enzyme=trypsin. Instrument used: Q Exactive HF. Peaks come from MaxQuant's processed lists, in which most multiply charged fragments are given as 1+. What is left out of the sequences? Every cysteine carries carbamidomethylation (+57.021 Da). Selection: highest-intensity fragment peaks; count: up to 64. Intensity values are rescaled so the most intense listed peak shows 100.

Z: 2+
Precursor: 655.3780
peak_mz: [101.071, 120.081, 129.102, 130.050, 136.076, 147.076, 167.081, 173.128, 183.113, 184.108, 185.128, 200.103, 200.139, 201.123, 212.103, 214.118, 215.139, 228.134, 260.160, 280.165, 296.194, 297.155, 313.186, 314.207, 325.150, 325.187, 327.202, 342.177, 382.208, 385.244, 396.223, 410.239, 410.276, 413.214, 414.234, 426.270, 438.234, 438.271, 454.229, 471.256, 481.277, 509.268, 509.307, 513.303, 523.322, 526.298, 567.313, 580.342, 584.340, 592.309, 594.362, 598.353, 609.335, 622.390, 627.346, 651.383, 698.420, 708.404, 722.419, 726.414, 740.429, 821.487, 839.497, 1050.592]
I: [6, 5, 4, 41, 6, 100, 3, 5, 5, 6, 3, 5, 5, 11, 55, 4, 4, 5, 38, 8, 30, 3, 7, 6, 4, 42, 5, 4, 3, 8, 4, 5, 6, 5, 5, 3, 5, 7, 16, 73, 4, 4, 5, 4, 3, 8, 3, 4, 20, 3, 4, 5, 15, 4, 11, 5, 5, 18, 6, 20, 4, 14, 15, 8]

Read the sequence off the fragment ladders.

At charge 2+, a precursor m/z of 655.3780 gives a neutral mass of 1308.741 Da.

Take water plus a proton (19.018) as the start and read the y series from the C-terminus:
y1 147.076: +128.058 = Q
y2 260.160: +113.084 = L/I
y4 471.256: +211.096 = maybe N + P; order not shown
y5 584.340: +113.084 = L/I
y? 740.429: +156.089 = maybe R, or G + V; order not shown
How far from the last y ion to MH+? 569.32 = a gap, left open

The b ladder begins at 1.007 (a proton) and is read from the N-terminus:
b2 201.123: +200.116 = maybe L/I + S, or T + V; order not shown
b3 314.207: +113.084 = L/I
b4 385.244: +71.037 = A
b5 513.303: +128.059 = Q
b? 627.346: +114.043 = maybe N, or G + G
b? 726.414: +99.068 = V
b? 839.497: +113.083 = L/I
b? 1050.592: +211.095 = maybe N + P; order not shown
Mass difference, last b ion to MH+ minus H2O: 241.15 = maybe L/I + Q; order not shown

Between the cleavages of b 513.303 and y 740.429, by the precursor mass: 57.02 = G
Between the cleavages of b 627.346 and y 740.429, by the precursor mass: 57.02 = G

The steps fix [200.116]LAQGGVL[211.095]LQ, where a mass stands for residues that they leave open. Each L may be isoleucine.

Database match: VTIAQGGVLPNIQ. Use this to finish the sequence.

200.116 = VT (calculated 200.116)
211.095 = PN (calculated 211.096)
Its calculated mass is 1308.740 Da, and the precursor gives 1308.741.

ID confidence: very strong
Interpreted peaks:
147.076 → y1
260.160 → y2
471.256 → y4
584.340 → y5
740.429 → y7
201.123 → b2
314.207 → b3
385.244 → b4
513.303 → b5
627.346 → b7
726.414 → b8
839.497 → b9
1050.592 → b11
130.050 → y1-NH3
454.229 → y4-NH3
567.313 → y5-NH3
183.113 → b2-H2O
296.194 → b3-H2O
609.335 → b7-H2O
708.404 → b8-H2O
821.487 → b9-H2O
173.128 → a2
698.420 → a8
184.108 → int PN-CO
185.128 → int IA
200.103 → int AQ
200.139 → int NI-CO
212.103 → int PN
214.118 → int GGV
215.139 → int TI
228.134 → int NI
313.186 → int IAQ
325.187 → int LPN
327.202 → int GGVL
342.177 → int QGGV
414.234 → int TIAQ
438.271 → int LPNI
101.071 → Q immonium